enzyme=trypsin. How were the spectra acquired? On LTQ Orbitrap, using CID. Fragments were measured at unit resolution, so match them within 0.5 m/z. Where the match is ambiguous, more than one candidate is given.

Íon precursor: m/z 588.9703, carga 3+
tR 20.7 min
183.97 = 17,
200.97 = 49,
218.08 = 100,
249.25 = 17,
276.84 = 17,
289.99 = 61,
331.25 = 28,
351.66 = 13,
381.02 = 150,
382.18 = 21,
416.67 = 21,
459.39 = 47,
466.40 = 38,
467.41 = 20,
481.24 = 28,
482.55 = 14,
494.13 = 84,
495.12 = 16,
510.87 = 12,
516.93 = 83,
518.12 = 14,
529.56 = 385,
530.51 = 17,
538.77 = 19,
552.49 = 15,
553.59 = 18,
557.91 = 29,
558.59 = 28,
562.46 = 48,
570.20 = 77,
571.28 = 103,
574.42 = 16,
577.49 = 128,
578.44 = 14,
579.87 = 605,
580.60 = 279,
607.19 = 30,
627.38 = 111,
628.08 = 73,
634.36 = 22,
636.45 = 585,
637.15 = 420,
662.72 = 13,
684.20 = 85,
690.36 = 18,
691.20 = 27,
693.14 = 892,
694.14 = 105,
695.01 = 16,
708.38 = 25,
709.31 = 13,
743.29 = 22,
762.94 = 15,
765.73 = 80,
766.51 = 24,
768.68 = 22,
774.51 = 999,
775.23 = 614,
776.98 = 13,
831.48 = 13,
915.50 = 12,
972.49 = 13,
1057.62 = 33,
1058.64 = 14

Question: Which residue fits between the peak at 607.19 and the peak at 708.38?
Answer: Delta = 101.19; match: threonine (T) (residue mass 101.05).

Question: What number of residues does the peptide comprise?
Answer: 15 residues.

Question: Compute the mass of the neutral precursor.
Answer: Applying (m/z − 1.00728) × 3 yields 1763.889 Da.

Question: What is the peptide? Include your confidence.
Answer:
- GC(+57.02)YILTPEEKDKVGR (prob. 0.99)

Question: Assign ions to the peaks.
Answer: b2 at 218.08, y3 at 331.25, b3 at 381.02, b3 isotope at 382.18, y4 at 459.39, b4 at 494.13, b4 isotope at 495.12, y13+++ at 516.93, y9++ at 529.56, y10-NH3++ or y10-H2O++ at 571.28, y10++ at 579.87, b5 at 607.19, y11-H2O++ at 627.38, y11++ at 636.45, y12++ at 693.14, b6 at 708.38, b6 isotope at 709.31, y13++ at 774.51, y9 at 1057.62, y9 isotope at 1058.64

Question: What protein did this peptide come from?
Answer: Aldehyde-alcohol dehydrogenase (adhE, A0A136WFY6, Anaerotignum neopropionicum), residues 284 to 298.

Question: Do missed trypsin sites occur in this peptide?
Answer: Cleavage was missed after K10 and K12, for a total of 2.

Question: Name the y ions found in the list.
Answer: y3, y4, y9, y10, y11, y12 and y13.

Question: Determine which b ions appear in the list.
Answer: b2, b3, b4, b5 and b6.